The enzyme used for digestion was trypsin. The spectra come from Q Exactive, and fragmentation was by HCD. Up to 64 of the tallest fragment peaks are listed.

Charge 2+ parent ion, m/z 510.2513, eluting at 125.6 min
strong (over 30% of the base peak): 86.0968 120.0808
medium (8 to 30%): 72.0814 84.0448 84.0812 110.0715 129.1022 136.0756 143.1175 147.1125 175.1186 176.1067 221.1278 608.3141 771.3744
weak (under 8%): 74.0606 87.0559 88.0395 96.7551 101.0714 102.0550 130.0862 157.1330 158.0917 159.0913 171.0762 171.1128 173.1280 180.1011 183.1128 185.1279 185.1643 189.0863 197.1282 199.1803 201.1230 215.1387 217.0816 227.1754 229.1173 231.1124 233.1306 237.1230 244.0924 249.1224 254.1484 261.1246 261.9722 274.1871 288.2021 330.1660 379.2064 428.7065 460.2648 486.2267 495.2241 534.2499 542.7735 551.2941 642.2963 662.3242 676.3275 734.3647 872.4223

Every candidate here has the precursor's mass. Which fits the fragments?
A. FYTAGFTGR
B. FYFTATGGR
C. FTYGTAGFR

(C)
Totals of matched b and y ions: 3 for A, 2 for B and 7 for C.

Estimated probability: 0.99
Annotation: immonium F at 120.0808, immonium Y at 136.0756, y7 at 771.3744, a2 at 221.1278, y6 at 608.3141, y1 at 175.1186, immonium T at 74.0606, b2 at 249.1224, b2-H2O at 231.1124, y8 at 872.4223, y5 at 551.2941, y1-NH3 at 158.0917, y3 at 379.2064